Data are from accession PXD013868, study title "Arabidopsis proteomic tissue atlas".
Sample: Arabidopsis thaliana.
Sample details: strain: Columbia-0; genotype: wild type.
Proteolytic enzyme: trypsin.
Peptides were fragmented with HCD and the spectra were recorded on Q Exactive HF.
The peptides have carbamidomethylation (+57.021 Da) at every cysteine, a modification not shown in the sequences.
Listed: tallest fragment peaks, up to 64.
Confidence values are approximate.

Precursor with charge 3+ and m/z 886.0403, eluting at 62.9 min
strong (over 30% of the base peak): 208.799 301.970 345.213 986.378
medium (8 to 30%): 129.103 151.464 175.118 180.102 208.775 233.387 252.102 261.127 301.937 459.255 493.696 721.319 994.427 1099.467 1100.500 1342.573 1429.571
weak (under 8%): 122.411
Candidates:
1. HMEASDSEVLQSSTCSWM[Oxidation]DNPTK - 90%
PTMs: oxidation on M18; Monoisotopic mass: 2655.0887 Da; Explained intensity: 42%; Bonds covered: 7 of 22; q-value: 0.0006; Observed mass: 2655.099 Da
Peak labels: 129.103 y1-H2O; 345.213 y3; 459.255 y4; 493.696 b9++; 721.319 y6; 986.378 b9; 994.427 y8; 1099.467 b10; 1429.571 y12